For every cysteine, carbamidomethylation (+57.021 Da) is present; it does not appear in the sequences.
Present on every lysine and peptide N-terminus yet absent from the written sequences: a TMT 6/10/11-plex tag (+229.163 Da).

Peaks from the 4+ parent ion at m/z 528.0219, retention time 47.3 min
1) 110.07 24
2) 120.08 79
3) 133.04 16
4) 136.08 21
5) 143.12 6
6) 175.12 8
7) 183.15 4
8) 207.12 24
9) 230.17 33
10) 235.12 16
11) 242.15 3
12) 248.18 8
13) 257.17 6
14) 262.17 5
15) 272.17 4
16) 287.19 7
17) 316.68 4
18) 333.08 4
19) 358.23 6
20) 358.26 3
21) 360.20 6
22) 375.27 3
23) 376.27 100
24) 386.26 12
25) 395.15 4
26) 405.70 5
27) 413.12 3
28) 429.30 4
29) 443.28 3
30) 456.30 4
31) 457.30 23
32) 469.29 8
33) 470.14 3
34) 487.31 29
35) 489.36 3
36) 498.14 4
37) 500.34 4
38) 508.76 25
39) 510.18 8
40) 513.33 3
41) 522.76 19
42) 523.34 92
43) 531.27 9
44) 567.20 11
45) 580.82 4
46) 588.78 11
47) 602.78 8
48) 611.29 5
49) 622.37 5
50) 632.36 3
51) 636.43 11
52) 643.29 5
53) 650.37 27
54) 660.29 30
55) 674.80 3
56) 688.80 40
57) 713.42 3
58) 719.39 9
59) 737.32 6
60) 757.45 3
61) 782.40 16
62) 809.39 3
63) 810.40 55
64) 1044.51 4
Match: GVTYCPHCDGPLFK, probability 0.99
PTMs: only the fixed ones | Formula: C89[13C]8H147N21[15N]2O25S2 | Error: -0.2 ppm
What each peak is: 376.27 y1, 523.34 y2, 262.17 y2²⁺, 636.43 y3, 287.19 b1, 386.26 b2, 487.31 b3, 650.37 b4, 810.40 b5, 1044.51 b7, 522.76 b7²⁺, 602.78 b8²⁺, 660.29 b9²⁺, 688.80 b10²⁺, 737.32 b11²⁺, 469.29 b3-H2O, 632.36 b4-H2O, 358.26 a2, 622.37 a4, 782.40 a5, 207.12 int(PH-CO), 235.12 int(PH), 333.08 int(CDG), 395.15 int(CPH), 413.12 int(HCD), 470.14 int(HCDG), 510.18 int(PHCD), 567.20 int(PHCDG), 110.07 immonium H, 120.08 immonium F, 133.04 immonium C(cam), 136.08 immonium Y, 230.17 tag ion

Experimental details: Proteins were subjected to digestion with trypsin.